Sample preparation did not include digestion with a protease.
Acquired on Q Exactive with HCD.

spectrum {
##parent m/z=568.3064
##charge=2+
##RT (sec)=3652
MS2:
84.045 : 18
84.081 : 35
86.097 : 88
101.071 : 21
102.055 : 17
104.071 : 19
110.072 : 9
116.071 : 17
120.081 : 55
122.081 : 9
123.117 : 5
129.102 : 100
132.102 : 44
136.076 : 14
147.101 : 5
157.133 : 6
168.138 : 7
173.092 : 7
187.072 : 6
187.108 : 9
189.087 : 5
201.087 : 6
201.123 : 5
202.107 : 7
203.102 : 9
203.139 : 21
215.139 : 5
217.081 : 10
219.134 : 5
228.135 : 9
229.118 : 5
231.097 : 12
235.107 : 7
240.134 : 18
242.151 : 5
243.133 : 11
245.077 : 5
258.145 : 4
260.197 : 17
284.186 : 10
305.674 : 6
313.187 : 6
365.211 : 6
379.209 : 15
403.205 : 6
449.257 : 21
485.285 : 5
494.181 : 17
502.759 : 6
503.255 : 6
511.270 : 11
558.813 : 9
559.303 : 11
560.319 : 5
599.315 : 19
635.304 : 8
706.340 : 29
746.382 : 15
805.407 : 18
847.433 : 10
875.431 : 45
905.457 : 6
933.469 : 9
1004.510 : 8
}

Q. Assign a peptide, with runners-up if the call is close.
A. KEYDVAVQAI [99%]

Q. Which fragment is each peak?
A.
84.045: imm(E-H2O)
84.081: imm(K-NH3)
86.097: imm(L/I)
101.071: imm(Q)
102.055: imm(E)
132.102: y1
136.076: imm(Y)
203.139: y2
240.134: b2-H2O
258.145: b2
313.187: y3-H2O
403.205: b7++
502.759: b9++
559.303: parent-H2O++
635.304: b5
706.340: b6
805.407: b7
933.469: b8
1004.510: b9